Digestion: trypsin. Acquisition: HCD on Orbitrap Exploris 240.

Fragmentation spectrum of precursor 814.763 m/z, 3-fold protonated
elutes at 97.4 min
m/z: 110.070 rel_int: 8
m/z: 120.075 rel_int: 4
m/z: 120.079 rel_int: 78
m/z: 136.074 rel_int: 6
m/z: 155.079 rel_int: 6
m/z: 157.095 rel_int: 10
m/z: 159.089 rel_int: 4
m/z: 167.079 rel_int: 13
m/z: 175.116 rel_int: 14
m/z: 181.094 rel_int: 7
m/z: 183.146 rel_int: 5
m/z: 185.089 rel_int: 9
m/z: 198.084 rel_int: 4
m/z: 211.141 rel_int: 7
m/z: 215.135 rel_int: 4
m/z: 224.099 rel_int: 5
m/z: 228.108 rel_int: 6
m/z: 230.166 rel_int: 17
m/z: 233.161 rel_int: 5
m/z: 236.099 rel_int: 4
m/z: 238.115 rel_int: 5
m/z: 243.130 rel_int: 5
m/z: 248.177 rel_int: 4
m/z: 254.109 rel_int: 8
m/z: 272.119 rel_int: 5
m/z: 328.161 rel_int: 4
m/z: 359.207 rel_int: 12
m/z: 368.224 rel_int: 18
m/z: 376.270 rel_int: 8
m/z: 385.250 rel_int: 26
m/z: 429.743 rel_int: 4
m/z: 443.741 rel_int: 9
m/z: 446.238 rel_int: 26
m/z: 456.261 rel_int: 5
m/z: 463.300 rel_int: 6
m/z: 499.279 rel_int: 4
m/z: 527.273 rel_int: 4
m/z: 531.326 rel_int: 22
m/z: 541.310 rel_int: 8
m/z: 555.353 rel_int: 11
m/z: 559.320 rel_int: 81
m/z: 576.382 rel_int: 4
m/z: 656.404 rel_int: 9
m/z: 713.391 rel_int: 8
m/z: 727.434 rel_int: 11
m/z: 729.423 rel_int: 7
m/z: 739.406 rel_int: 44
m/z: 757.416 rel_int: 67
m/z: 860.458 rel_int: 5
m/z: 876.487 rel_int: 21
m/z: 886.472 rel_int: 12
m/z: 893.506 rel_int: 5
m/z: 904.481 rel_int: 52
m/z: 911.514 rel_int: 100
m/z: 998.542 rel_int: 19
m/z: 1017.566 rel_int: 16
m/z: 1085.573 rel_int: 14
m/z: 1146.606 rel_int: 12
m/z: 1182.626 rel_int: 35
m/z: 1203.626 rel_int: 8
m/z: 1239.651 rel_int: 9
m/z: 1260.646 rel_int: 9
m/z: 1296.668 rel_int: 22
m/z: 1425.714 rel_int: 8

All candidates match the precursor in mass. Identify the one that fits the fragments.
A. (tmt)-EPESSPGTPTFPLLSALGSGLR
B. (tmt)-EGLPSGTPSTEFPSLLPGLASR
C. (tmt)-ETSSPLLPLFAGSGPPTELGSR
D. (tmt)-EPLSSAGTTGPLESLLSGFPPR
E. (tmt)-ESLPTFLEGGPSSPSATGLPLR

E
Matching the b and y ions to the spectrum gives 3 for A, 3 for B, 2 for C, 3 for D and 21 for E.

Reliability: 0.99
Ions assigned:
911.51 y9+
559.32 b3+
120.08 imm(F)
757.42 b5+
904.48 b6+
739.41 b5-H2O+
1182.63 y12+
446.24 b2+
385.25 y3+
1296.67 y14+
531.33 a3+
876.49 a6+
998.54 y10+
368.22 y3-NH3+
230.17 tag ion
1017.57 b7+
1085.57 y11+
175.12 y1+
167.08 internal-PS-H2O
1146.61 b8+
359.21 b1+
886.47 b6-H2O+
727.43 y7+
555.35 y5+
157.10 internal-PS-CO
1260.65 b10+
656.40 y6+
1239.65 y13+
185.09 internal-PS
1425.71 y15+
254.11 internal-PSS-H2O
541.31 b3-H2O+
1203.63 b9+
729.42 a5+
211.14 internal-LP
155.08 internal-GP
456.26 y9++
243.13 internal-LE
893.51 y9-H2O+
272.12 internal-PSS
183.15 internal-LP-CO
215.14 internal-LE-CO
527.27 internal-PSATGL